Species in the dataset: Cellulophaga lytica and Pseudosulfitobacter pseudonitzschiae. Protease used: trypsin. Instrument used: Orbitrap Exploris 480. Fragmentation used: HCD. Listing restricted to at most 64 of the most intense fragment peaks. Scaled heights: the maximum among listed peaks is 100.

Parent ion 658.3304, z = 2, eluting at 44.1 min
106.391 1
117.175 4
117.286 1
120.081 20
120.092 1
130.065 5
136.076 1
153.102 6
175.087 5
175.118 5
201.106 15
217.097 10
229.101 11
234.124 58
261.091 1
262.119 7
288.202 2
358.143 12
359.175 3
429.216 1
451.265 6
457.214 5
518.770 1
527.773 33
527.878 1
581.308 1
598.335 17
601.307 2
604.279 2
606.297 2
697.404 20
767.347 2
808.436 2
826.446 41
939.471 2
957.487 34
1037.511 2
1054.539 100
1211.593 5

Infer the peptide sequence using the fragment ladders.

The 2+ precursor at m/z 658.3304 corresponds to a neutral mass of 1314.646 Da.

y-ion ladder, read starting at the C-terminus, from H2O plus a proton (19.018):
y1 175.118: +156.100 = R
y2 288.202: +113.084 = L/I
y3 451.265: +163.063 = Y
y4 598.335: +147.070 = F
y5 697.404: +99.069 = V
y6 826.446: +129.042 = E
y7 957.487: +131.041 = M
y8 1054.539: +97.052 = P
From the final y ion to the whole peptide (MH+): 261.11 = maybe F + N; order not shown

In the b series, reading runs from the N-terminus and begins at a proton (1.007):
b2 262.119: +261.112 = maybe F + N; order not shown
b3 359.175: +97.056 = P

Reading, N- to C-terminus: [261.112 Da]PMEVFYLR (unresolved stretches are given as masses). Mass does not tell L from I, so L stands for either.

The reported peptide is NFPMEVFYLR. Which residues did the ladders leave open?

The gap of 261.112 is NF, calculated 261.111.
The whole peptide comes to 1314.643 Da, against 1314.646 measured.

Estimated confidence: near certain
Annotated peaks: 120.081 imm. F | 136.076 imm. Y | 175.118 y1 | 201.106 internal PM-CO | 229.101 internal PM | 234.124 a2 | 261.091 internal ME | 262.119 b2 | 288.202 y2 | 358.143 internal PME | 359.175 b3 | 451.265 y3 | 457.214 internal PMEV | 518.770 y8-H2O++ | 527.773 y8++ | 581.308 y4-NH3 | 598.335 y4 | 601.307 y9++ | 604.279 internal PMEVF | 697.404 y5 | 767.347 internal PMEVFY | 808.436 y6-H2O | 826.446 y6 | 939.471 y7-H2O | 957.487 y7 | 1037.511 y8-NH3 | 1054.539 y8